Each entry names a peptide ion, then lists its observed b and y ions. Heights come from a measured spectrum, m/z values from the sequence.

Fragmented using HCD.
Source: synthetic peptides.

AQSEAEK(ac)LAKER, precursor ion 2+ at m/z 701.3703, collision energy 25
	{175.119, 33} = y1
	{200.103, 79} = b2
	{287.135, 12} = b3
	{304.162, 13} = y2
	{432.257, 14} = y3
	{493.785, 8} = y8²⁺
	{503.294, 54} = y4
	{601.822, 89} = y10²⁺
	{616.378, 35} = y5
	{665.852, 23} = y11²⁺
	{786.483, 32} = y6
	{899.447, 10} = b8
	{915.526, 31} = y7
	{986.563, 47} = y8
	{1115.605, 23} = y9
	{1202.638, 100} = y10
	{1227.622, 10} = b11

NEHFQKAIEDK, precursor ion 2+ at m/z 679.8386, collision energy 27
	{147.113, 17} = y1
	{262.140, 40} = y2
	{381.152, 29} = b3
	{391.182, 18} = y3
	{504.266, 9} = y4
	{558.296, 100} = y9²⁺
	{575.304, 15} = y5
	{606.786, 17} = b10²⁺
	{622.817, 16} = y10²⁺
	{656.279, 9} = b5
	{703.398, 18} = y6
	{784.374, 7} = b6
	{831.457, 19} = y7
	{855.411, 8} = b7
	{968.495, 22} = b8
	{978.525, 32} = y8
	{1097.537, 22} = b9
	{1115.584, 7} = y9
	{1212.564, 10} = b10

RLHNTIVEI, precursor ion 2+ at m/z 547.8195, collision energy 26
	{132.102, 9} = y1
	{261.145, 16} = y2
	{311.675, 46} = b5²⁺
	{360.213, 15} = y3
	{368.217, 71} = b6²⁺
	{407.251, 6} = b3
	{417.751, 63} = b7²⁺
	{482.272, 100} = b8²⁺
	{521.294, 5} = b4
	{622.342, 19} = b5
	{688.388, 8} = y6
	{735.426, 65} = b6
	{834.494, 81} = b7
	{963.537, 23} = b8

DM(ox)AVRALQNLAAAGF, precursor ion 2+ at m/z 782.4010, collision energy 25
	{166.086, 13} = y1
	{223.108, 21} = y2
	{263.070, 3} = b2
	{294.145, 17} = y3
	{334.107, 3} = b3
	{365.182, 15} = y4
	{433.175, 2} = b4
	{436.219, 8} = y5
	{451.232, 3} = b8²⁺
	{508.253, 48} = b9²⁺
	{549.303, 2} = y6
	{564.795, 76} = b10²⁺
	{589.276, 2} = b5
	{600.314, 100} = b11²⁺
	{635.832, 60} = b12²⁺
	{660.313, 3} = b6
	{663.346, 3} = y7
	{671.351, 12} = b13²⁺
	{699.862, 6} = b14²⁺
	{773.397, 15} = b7
	{791.405, 1} = y8
	{901.456, 10} = b8
	{1015.499, 8} = b9
	{1128.583, 12} = b10
	{1131.627, 1} = y11
	{1199.620, 18} = b11
	{1270.657, 14} = b12
	{1341.694, 2} = b13